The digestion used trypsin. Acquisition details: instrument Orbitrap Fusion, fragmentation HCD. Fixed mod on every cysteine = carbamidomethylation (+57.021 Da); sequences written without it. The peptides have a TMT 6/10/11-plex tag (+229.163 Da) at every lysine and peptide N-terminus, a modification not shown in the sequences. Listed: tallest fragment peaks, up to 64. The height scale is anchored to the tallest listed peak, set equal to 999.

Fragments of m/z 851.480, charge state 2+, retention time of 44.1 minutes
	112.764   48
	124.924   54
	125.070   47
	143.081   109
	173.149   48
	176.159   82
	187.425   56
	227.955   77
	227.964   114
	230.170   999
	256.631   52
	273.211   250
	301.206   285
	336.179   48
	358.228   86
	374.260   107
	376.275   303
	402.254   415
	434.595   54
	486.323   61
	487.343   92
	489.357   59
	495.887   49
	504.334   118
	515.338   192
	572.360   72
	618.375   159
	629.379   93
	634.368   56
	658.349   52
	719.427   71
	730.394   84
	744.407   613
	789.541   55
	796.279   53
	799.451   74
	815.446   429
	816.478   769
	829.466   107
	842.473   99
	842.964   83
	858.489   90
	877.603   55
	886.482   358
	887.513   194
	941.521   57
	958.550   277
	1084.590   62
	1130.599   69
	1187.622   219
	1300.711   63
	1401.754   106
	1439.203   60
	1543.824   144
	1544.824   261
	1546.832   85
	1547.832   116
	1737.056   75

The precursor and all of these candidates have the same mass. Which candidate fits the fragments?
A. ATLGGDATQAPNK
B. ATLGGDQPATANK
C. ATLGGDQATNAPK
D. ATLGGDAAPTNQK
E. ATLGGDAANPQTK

D fits best. b and y ion matches: 14 for A, 12 for B, 12 for C, 20 for D and 16 for E.

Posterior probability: 0.99
Ions assigned:
- 230.170: cleaved tag
- 816.478: y5
- 744.407: b6
- 815.446: b7
- 402.254: b2
- 886.482: b8
- 376.275: y1
- 301.206: b1
- 958.550: y7
- 273.211: a1
- 1187.622: y10
- 887.513: y6
- 515.338: b3
- 618.375: y3
- 504.334: y2
- 143.081: int. AA
- 374.260: a2
- 1401.754: y12
- 842.473: precursor-H2O++
- 629.379: b5
- 487.343: a3
- 858.489: a8
- 842.964: precursor-NH3++
- 799.451: y5-NH3
- 572.360: b4
- 719.427: y4
- 1130.599: y9
- 1300.711: y11
- 1084.590: b10
- 486.323: y2-H2O
- 941.521: y7-NH3